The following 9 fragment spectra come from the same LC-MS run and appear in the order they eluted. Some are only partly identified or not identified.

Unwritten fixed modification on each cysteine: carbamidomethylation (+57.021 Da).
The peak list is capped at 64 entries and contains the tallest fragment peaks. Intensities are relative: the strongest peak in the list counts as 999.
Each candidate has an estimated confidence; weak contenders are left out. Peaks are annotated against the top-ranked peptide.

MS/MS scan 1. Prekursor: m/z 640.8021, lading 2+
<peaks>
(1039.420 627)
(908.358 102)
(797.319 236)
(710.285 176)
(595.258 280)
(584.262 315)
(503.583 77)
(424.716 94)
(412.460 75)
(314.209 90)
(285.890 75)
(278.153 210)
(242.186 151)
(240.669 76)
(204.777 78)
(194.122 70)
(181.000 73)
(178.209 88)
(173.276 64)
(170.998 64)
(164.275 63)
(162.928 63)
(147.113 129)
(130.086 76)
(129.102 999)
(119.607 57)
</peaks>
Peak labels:
129.102: y1-H2O
1039.420: y9
584.262: y10++
595.258: y5
797.319: y7
278.153: y2
710.285: y6
242.186: b2
147.113: y1
130.086: y1-NH3
Peptide matches: {"IKNQSN(deam)GMEMK": 0.99}
Calculated monoisotopic mass: 1279.5901 Da | Cleavages seen: 7 of 10 | Species: Flavobacterium johnsoniae | Measured neutral mass: 1279.590 Da

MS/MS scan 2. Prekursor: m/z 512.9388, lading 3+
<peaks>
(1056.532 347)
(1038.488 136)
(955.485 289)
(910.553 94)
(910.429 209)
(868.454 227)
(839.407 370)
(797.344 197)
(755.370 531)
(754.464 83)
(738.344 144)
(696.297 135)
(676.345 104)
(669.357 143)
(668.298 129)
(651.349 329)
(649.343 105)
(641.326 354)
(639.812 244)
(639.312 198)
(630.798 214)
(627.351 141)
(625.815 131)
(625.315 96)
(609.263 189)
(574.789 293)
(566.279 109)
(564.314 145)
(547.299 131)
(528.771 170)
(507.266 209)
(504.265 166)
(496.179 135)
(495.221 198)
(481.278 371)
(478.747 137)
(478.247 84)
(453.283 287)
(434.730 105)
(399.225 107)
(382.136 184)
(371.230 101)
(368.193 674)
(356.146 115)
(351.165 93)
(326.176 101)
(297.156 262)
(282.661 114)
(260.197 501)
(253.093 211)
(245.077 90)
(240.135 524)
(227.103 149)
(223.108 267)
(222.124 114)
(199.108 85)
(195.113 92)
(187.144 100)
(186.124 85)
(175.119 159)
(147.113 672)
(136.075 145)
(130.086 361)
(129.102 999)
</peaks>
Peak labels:
129.102: y1-H2O
368.193: b4
147.113: y1
755.370: y6
240.135: b2
260.197: y2
481.278: b5
130.086: y1-NH3
641.326: y5
1056.532: y9
651.349: b7-H2O
574.789: b11++
955.485: y8
453.283: a5
223.108: b2-NH3
297.156: b3
639.812: b12++ M+1
868.454: y7
630.798: b12-NH3++
253.093: int. HD
507.266: parent-NH3+++
495.221: int. HDEI
639.312: b12++
382.136: int. HDE
528.771: y9++
504.265: y4
564.314: b6-H2O
738.344: y6-NH3
669.357: b7
496.179: int. NHDE
222.124: b2-H2O
282.661: b6-H2O++
566.279: b11-NH3++
434.730: y7++
649.343: y12++
371.230: y3-H2O
326.176: b7-H2O++
351.165: b4-NH3
245.077: int. DE
478.247: y8++
Peptide matches: {"KE(-h2o)GAITSLNHDEIK": 0.90}
Calculated monoisotopic mass: 1535.7944 Da | Cleavages seen: 12 of 13 | Species: Flavobacterium johnsoniae | Measured neutral mass: 1535.795 Da

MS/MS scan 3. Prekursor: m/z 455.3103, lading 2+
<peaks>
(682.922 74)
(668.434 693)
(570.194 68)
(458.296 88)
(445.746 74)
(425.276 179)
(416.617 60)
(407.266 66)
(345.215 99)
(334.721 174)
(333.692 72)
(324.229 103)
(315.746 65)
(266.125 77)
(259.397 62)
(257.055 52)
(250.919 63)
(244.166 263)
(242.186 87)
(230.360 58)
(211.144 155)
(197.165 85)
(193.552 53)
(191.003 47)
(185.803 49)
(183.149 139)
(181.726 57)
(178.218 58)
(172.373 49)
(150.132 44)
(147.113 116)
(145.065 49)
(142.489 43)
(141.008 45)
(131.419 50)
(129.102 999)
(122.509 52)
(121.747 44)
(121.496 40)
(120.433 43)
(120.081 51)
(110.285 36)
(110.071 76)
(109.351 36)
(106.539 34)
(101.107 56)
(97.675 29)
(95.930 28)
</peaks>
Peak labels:
129.102: y1-H2O
668.434: y6
244.166: y2
425.276: int. PIIT
334.721: y6++
147.113: y1
324.229: int. LPI
345.215: y3
458.296: y4
242.186: b2
101.107: a1
Peptide matches: {"KLPIITPK": 0.98}
Calculated monoisotopic mass: 908.6059 Da | Cleavages seen: 5 of 7 | Species: Flavobacterium johnsoniae | Measured neutral mass: 908.606 Da | Specificity: one end was not made by the enzyme

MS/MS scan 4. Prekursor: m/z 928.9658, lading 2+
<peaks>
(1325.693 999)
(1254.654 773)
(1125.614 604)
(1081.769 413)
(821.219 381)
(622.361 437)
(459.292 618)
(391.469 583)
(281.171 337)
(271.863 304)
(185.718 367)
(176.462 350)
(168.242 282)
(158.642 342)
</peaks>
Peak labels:
1325.693: y12
1254.654: y11
459.292: y4
1125.614: y10
622.361: y5
Peptide matches: {"TTGGGSAAETTVTTYAQLK": 0.90}
Calculated monoisotopic mass: 1855.9163 Da | Cleavages seen: 5 of 18 | Species: Flavobacterium johnsoniae | Measured neutral mass: 1855.917 Da | Specificity: one end was not made by the enzyme

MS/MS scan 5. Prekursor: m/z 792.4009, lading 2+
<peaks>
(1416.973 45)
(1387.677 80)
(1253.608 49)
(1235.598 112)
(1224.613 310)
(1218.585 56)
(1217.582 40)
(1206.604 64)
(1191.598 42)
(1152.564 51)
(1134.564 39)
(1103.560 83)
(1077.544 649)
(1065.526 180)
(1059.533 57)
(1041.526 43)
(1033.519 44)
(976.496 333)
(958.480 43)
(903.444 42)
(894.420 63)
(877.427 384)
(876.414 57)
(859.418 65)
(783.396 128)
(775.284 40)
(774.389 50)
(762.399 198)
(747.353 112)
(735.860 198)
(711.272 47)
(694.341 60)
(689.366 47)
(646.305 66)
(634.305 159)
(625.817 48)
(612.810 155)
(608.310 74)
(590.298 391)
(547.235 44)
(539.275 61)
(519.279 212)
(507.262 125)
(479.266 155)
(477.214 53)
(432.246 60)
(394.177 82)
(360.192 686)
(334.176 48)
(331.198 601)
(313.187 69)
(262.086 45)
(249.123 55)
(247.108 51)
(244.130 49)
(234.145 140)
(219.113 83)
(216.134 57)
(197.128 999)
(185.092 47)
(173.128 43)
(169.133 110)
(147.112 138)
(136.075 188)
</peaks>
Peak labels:
197.128: b2
360.192: b3
1077.544: y10
331.198: y3
590.298: b5-H2O
877.427: y8
976.496: y9
1224.613: y11
519.279: y5
762.399: y7
136.075: imm Y
1065.526: b9
634.305: y6
612.810: y11++
479.266: a4
234.145: y2
147.112: y1
783.396: parent-H2O++
507.262: b4
1235.598: b11-H2O
169.133: a2
1387.677: y12
608.310: b5
313.187: y3-H2O
859.418: y8-H2O
1206.604: y11-H2O
539.275: y10++
694.341: y12++
432.246: y4
1059.533: y10-H2O
216.134: y2-H2O
249.123: int. FT
1152.564: b10
1253.608: b11
244.130: int. DK
689.366: b6-H2O
185.092: int. PS
958.480: y9-H2O
Peptide matches: {"(+26)-LGYFTVDKDSTPSK": 0.80, "anything else": 0.20}
Measured neutral mass: 1582.787 Da

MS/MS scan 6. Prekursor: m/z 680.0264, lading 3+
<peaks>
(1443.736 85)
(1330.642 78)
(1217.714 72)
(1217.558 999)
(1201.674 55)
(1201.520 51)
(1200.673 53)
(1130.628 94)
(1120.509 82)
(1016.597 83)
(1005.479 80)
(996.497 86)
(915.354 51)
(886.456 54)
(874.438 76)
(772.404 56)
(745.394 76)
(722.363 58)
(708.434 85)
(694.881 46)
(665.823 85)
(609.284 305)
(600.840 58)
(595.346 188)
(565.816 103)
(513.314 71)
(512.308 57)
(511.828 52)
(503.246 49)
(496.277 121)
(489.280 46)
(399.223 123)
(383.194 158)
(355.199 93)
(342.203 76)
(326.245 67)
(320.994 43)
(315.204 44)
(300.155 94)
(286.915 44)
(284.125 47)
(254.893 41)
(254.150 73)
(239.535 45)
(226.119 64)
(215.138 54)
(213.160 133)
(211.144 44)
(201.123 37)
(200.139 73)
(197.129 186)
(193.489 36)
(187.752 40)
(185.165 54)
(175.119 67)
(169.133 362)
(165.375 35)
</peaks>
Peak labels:
1217.558: y10
169.133: a2
609.284: y10++
595.346: b6
197.129: b2
383.194: b4
213.160: int. LV
399.223: int. VGEL
496.277: b5
300.155: int. GEL
355.199: a4
665.823: y11++
708.434: b7
1443.736: y12
1120.509: y9
1005.479: y8
1330.642: y11
342.203: int. ELV
745.394: y6
874.438: y7
254.150: b3
175.119: y1
326.245: int. LVL
722.363: y12++
185.165: int. LV-CO
503.246: y8++
489.280: y4
211.144: int. LP
Peptide matches: {"PVGELVLLPDMEQQGEKR": 0.99}
Calculated monoisotopic mass: 2037.0565 Da | Cleavages seen: 13 of 17 | Species: Flavobacterium johnsoniae | Measured neutral mass: 2037.057 Da

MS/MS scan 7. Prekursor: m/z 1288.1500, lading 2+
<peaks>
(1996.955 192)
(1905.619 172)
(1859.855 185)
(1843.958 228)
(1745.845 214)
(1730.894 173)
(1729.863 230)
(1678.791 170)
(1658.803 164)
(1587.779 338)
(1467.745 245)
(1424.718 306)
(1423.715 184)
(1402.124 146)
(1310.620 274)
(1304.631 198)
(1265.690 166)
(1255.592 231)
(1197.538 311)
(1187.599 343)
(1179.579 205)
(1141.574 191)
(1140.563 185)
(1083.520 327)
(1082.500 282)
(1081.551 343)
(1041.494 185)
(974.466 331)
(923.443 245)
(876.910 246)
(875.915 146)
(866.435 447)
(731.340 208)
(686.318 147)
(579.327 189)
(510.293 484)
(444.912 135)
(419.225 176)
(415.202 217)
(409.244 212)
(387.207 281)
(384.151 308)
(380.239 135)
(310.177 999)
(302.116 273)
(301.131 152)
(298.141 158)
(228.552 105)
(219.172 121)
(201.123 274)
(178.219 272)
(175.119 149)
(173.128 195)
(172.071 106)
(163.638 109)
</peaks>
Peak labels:
310.177: y2
510.293: y4
866.435: b16-H2O++
384.151: int. PDGN
201.123: b2
923.443: b17-H2O++
1467.745: y13
1729.863: y15
409.244: y3
731.340: b7
173.128: a2
1678.791: b15
1265.690: y11
Peptide matches: {"ISPDGNFLYVSDRVDANSITVYK as its M+2 isotope": 0.90}
Calculated monoisotopic mass: 2572.2809 Da | Cleavages seen: 9 of 22 | Species: Flavobacterium johnsoniae | Measured neutral mass: 2574.285 Da (M+2 peak)

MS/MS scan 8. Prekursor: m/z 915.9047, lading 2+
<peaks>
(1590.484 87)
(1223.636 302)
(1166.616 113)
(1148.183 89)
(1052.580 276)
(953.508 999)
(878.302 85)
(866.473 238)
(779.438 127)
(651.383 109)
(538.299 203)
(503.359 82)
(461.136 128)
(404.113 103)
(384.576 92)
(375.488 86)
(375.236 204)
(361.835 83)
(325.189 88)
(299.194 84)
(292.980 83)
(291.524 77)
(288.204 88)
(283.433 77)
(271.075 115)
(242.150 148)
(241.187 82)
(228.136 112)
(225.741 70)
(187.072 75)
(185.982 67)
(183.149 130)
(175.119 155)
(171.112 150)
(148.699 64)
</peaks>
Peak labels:
953.508: y8
1223.636: y11
1052.580: y9
866.473: y7
375.236: y3
538.299: y4
175.119: y1
242.150: int. QL
461.136: b4
779.438: y6
271.075: b2-H2O
1166.616: y10
651.383: y5
404.113: b3
288.204: y2
878.302: b8
Peptide matches: {"(ac)-MDDGM(ox)GNVSSQLYSLR": 0.85, "anything else": 0.15}
Calculated monoisotopic mass: 1829.7924 Da | Cleavages seen: 13 of 15 | Species: Flavobacterium johnsoniae | Measured neutral mass: 1829.795 Da

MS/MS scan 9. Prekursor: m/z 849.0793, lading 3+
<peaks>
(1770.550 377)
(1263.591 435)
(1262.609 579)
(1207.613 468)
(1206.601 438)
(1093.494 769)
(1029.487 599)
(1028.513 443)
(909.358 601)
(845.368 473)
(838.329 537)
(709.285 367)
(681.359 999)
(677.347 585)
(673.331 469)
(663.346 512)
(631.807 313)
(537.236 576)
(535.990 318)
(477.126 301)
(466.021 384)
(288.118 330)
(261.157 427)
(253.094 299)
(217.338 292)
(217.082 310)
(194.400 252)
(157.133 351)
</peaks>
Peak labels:
681.359: b6
1093.494: y10
909.358: y8
1029.487: y10-CH4SO
677.347: b13++
537.236: y4
838.329: y7
663.346: b6-H2O
845.368: y8-CH4SO
261.157: y2
709.285: y6
253.094: int. HD
Peptide matches: {"LTHDLTPGTVGNFVALAEGN(deam)M(ox)ENK": 0.90}
Calculated monoisotopic mass: 2544.2166 Da | Cleavages seen: 8 of 23 | Species: Flavobacterium johnsoniae | Measured neutral mass: 2544.216 Da

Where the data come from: Species: Flavobacterium johnsoniae UW101. The sample: strain: UW101; extract: SDS-PAGE gel bands, trypsin digest. The proteins were cleaved with trypsin. Analysis was carried out on Orbitrap Fusion Lumos.